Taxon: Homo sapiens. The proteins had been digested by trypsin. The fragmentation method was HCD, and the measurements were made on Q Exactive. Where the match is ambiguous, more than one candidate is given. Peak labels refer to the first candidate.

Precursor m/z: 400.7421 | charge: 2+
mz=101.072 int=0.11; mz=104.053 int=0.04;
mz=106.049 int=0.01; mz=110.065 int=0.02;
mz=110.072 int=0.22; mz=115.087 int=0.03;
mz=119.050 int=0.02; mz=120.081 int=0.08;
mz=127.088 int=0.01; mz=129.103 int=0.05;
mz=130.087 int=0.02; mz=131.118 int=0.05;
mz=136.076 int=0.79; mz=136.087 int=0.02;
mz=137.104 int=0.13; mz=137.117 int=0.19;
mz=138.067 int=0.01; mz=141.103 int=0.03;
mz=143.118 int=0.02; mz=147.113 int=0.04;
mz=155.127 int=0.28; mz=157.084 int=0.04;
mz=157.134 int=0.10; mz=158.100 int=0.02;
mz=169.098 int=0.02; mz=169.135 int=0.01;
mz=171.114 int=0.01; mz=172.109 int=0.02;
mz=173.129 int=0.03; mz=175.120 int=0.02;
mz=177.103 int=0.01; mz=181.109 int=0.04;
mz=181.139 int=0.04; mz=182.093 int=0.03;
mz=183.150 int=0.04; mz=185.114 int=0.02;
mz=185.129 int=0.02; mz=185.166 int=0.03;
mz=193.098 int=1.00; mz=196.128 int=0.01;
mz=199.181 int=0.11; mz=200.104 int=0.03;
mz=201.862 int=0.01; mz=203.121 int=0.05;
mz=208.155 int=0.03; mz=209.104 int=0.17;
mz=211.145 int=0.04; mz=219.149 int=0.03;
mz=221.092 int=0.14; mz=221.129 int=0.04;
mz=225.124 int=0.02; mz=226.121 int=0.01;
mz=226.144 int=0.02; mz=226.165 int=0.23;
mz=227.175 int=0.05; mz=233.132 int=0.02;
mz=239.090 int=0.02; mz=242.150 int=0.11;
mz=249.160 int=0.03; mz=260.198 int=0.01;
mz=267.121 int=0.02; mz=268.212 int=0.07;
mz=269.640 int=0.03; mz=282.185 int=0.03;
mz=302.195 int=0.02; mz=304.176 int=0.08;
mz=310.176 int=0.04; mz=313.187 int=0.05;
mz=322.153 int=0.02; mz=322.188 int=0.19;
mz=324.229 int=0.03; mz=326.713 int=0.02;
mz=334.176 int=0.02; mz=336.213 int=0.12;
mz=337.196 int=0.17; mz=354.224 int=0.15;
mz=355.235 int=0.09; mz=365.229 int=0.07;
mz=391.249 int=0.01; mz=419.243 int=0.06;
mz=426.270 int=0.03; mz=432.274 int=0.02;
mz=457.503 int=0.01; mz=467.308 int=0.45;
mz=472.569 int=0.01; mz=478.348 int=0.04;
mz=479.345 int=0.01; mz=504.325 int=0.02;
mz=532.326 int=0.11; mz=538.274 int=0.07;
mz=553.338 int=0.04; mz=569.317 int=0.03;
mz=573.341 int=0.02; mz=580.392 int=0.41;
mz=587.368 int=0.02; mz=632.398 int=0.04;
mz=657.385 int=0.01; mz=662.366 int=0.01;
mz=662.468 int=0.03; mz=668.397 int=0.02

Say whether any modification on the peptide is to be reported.
Yes: a heavy SILAC label on K7.

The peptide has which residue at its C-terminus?
The residue is lysine (K).

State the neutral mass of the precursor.
799.470 Da, from (m/z − 1.00728) × 2.

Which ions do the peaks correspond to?
immonium Q at 101.072, immonium Y at 136.076, y1-H2O at 137.117, y1 at 155.127, internal QA-CO at 172.109, a2 at 193.098, internal IL-CO at 199.181, internal QA at 200.104, y2-H2O at 208.155, b2 at 221.092, y2 at 226.165, internal IL at 227.175, internal LQ at 242.150, y5-NH3++ at 282.185, internal LQA at 313.187, b3 at 334.176, y3-H2O at 336.213, y3-NH3 at 337.196, y3 at 354.224, internal ILQ at 355.235, internal ILQA at 426.270, y4 at 467.308, y5 at 580.392

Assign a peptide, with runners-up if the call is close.
GYILQAK(+8) (almost certain, 98%)

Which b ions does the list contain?
b2 and b3.

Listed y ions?
y1, y2, y3, y4 and y5.

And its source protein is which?
Glutamate--cysteine ligase regulatory subunit (GCLM, P48507), residues 264 to 270.